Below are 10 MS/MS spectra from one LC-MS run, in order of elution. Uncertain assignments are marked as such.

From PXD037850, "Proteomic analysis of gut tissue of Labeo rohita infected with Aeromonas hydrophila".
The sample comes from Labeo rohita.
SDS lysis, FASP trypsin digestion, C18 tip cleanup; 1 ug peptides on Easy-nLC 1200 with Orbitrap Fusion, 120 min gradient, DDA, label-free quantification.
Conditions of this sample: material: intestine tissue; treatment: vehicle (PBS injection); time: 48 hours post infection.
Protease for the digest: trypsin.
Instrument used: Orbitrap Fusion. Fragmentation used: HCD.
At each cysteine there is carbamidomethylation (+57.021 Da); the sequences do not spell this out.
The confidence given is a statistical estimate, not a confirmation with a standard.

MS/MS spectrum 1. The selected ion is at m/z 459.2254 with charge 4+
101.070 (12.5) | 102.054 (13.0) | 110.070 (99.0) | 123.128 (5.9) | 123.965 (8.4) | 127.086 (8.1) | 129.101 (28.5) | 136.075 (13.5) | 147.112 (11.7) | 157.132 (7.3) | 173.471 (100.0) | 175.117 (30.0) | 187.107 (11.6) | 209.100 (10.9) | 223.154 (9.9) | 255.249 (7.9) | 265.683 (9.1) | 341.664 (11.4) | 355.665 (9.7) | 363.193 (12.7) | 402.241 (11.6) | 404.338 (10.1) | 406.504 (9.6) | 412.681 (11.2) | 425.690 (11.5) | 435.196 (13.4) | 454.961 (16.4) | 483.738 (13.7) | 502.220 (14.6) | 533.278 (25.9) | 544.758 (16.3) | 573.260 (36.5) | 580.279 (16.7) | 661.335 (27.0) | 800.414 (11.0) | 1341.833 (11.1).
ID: SREEAHGTPAHQMNLR 90%
Modifications: none
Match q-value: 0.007
Taxon: Labeo rohita
Order not fixed by the main ion series: S1-E4, G7-T8, P9-H11, N14-L15
Peak labels:
y1+ 175.117
y3+ 402.241
y4+ 533.278
y5+ 661.335
y8++ 483.738
b4+ 502.220
b5+ 573.260
b6++ 355.665
b8-H2O++ 425.690
precursor-NH3++++ 454.961
internal AH 209.100
imm. Q 101.070
imm. E 102.054
imm. H 110.070

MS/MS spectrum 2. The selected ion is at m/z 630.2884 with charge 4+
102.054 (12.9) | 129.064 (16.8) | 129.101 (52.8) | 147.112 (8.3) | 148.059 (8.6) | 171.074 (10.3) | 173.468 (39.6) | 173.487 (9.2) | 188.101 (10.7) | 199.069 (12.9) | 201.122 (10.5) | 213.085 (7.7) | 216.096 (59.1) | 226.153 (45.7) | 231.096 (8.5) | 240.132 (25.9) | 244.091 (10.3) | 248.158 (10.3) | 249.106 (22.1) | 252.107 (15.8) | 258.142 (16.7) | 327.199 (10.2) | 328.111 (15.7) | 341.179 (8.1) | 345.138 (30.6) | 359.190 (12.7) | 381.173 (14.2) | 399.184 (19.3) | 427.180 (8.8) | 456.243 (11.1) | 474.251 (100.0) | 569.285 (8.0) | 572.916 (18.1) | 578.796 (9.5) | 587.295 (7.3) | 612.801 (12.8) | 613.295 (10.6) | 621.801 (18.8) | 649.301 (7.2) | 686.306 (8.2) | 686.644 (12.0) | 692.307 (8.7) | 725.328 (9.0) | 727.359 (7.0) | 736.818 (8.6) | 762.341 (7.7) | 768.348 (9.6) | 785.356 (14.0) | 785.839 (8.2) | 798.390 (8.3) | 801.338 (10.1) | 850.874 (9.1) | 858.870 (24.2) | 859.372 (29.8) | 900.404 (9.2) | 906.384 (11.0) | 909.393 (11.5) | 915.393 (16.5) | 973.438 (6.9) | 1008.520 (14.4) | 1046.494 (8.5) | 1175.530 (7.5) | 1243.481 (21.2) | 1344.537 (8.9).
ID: [Gln->pyro-Glu]-QKGTCGQRFTAAVM[Oxidation]EGSGEEFTK 75% or other 25%
Peak labels:
y1+ 147.112
y2+ 248.158
y7++ 399.184
y13++ 686.306
y14++ 736.818
b2+ 240.132
b14++ 768.348
y1-H2O+ 129.101
y6-H2O+ 692.307
b4-NH3+ 381.173
imm. E 102.054

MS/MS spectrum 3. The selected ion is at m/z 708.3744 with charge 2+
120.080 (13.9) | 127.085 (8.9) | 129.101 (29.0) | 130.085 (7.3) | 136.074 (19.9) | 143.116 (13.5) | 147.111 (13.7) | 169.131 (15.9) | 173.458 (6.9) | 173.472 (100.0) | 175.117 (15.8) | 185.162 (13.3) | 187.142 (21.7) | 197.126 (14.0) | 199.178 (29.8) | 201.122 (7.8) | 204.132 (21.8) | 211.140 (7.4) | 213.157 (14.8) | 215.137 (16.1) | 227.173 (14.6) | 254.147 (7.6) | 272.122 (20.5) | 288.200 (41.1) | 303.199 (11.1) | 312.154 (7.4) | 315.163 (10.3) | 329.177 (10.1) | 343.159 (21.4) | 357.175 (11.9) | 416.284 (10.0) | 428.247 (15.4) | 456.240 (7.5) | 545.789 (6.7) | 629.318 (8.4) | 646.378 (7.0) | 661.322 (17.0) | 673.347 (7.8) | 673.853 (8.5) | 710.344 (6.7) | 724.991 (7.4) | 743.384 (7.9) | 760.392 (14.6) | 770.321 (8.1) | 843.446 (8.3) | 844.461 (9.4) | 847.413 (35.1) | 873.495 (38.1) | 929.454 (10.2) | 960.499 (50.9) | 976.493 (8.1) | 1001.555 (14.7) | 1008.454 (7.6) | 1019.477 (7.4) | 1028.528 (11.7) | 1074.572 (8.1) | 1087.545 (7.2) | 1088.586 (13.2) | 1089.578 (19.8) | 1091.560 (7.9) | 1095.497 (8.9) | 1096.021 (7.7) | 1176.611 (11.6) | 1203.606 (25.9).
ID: VGDAILSVNGSDLR 90%
Modifications: none
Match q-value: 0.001
Order not fixed by the main ion series: V1-D3, N9-D12
Peak labels:
y1+ 175.117
y2+ 288.200
y6+ 661.322
y7+ 760.392
y8+ 847.413
y9+ 960.499
b3+ 272.122
b4+ 343.159
b5+ 456.240
a2+ 129.101
a4+ 315.163
a5+ 428.247
internal GDAI 357.175

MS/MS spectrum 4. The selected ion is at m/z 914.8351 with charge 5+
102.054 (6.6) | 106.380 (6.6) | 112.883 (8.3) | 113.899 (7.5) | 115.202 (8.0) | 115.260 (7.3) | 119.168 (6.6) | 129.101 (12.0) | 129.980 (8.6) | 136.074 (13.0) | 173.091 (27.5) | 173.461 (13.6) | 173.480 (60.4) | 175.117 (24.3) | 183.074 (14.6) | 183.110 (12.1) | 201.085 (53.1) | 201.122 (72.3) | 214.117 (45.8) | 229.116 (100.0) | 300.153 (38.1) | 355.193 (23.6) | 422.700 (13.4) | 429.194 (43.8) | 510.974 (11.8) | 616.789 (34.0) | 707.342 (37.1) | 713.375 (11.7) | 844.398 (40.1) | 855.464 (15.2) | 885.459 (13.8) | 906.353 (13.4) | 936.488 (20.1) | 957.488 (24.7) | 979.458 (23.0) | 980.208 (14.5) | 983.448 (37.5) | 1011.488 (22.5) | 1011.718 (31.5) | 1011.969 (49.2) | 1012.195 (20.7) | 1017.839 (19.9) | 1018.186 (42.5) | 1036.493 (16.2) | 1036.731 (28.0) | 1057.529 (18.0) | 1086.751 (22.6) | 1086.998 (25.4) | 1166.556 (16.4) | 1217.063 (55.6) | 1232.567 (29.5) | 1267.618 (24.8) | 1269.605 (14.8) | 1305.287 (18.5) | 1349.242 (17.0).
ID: VEAEVEDSSEEDAEPEKPEKTEEITEEKDVLVLHGVNFDR 90%
Modifications: none
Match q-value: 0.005
Taxon: Labeo rohita
Order not fixed by the main ion series: V1-E2, V5-E6, D7-T25, E26-V32, G35-D39
Peak labels:
y1+ 175.117
y6+ 707.342
y7+ 844.398
y7++ 422.700
y8+ 957.488
y15++ 885.459
y34+++ 1305.287
b2+ 229.116
b3+ 300.153
b4+ 429.194
a2+ 201.122
internal PEK 355.193
imm. E 102.054

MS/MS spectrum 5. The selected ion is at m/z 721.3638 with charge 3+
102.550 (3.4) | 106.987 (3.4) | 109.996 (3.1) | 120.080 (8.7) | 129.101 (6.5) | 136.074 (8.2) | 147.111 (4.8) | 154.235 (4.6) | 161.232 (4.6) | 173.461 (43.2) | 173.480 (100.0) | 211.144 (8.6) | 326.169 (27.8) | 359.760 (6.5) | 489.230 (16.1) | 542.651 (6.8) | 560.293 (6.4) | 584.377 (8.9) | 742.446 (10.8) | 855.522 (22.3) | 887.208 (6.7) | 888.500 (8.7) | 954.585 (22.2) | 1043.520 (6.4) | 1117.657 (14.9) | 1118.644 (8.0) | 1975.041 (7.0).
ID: unassigned

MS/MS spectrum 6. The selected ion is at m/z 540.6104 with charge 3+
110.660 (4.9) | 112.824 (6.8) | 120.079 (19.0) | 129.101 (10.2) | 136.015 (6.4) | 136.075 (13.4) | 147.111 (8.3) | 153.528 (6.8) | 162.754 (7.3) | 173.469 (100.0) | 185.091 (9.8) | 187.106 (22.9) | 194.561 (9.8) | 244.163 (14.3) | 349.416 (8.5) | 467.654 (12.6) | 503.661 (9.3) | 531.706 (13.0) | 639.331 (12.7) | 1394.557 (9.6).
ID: no confident match

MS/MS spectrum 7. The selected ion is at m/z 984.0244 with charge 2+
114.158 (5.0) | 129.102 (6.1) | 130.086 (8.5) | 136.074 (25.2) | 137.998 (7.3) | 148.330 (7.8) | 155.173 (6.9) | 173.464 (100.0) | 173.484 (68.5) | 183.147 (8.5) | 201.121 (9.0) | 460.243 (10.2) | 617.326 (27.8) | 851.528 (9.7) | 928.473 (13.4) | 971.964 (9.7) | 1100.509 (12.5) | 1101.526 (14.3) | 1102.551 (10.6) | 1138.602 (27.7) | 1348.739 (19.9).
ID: SLTTSEPIPLPVDPMEIK 90%
Modifications: none
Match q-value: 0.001
Taxon: Labeo rohita
Order not fixed by the main ion series: S1-L2, T3-E6, P7-I8, P9-L10, P11-D13, P14-K18
Peak labels:
y5+ 617.326
y8+ 928.473
y10+ 1138.602
y12+ 1348.739
b2+ 201.121
y1-H2O+ 129.102
y1-NH3+ 130.086

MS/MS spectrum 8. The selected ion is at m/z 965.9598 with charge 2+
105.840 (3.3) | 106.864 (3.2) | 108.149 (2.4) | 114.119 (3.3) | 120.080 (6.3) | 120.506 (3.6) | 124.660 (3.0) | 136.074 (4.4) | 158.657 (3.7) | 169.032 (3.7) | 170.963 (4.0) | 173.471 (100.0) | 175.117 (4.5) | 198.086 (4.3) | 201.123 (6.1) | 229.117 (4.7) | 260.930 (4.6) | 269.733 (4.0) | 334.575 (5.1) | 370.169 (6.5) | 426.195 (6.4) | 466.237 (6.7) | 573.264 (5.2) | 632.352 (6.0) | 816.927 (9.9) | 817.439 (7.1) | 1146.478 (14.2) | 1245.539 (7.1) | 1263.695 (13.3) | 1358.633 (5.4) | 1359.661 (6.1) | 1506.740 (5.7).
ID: no reliable match

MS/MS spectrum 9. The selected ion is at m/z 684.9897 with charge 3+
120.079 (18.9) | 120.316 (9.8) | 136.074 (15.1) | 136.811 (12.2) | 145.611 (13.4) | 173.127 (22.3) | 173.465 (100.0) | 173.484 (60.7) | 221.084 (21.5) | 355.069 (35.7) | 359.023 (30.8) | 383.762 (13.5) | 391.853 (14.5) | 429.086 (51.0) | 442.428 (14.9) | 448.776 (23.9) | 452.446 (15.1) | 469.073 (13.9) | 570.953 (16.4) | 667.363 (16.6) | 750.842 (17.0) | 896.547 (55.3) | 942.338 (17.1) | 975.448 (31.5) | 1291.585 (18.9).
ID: not identified

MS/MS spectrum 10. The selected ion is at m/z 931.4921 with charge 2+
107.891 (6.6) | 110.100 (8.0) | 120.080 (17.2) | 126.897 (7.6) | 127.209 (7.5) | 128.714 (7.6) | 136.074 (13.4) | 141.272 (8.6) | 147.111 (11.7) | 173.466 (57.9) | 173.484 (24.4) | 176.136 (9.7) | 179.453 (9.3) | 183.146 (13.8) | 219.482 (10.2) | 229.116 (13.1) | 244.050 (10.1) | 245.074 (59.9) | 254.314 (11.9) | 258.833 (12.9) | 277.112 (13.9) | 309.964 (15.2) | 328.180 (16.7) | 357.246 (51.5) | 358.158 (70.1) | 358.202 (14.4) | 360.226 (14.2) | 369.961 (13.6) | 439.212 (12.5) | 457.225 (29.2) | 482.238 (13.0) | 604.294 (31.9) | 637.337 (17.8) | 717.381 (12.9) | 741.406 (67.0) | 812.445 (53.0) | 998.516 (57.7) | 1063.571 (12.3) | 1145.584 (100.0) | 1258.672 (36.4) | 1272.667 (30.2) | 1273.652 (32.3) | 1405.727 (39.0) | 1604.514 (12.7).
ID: EDFVLFLFTLM[Oxidation]TNKK 30% or other 70%
Peak labels:
y1+ 147.111
y5+ 637.337
y8+ 998.516
y10+ 1258.672
b2+ 245.074
b5+ 604.294
internal FVL 360.226
imm. F 120.080